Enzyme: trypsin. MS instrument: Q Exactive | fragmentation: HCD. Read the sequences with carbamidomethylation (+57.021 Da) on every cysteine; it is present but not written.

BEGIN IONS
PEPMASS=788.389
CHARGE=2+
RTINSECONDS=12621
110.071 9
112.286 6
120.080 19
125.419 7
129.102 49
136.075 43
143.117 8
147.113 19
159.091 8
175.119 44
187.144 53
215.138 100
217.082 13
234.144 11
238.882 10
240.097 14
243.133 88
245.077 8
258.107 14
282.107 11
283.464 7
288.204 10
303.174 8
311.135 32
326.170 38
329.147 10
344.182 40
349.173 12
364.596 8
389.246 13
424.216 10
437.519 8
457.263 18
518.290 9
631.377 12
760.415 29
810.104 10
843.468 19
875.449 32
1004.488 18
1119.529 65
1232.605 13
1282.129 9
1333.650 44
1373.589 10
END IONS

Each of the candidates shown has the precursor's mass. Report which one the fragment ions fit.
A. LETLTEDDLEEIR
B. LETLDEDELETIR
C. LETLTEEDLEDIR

Candidate B. Matched b and y ions: 8 for A, 14 for B and 8 for C.

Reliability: high
Peak labels:
175.119	y1
288.204	y2
389.246	y3
518.290	y4
631.377	y5
760.415	y6
875.449	y7
1004.488	y8
1119.529	y9
1232.605	y10
1333.650	y11
243.133	b2
344.182	b3
457.263	b4
326.170	b3-18
215.138	a2
217.082	internal DE-28
245.077	internal DE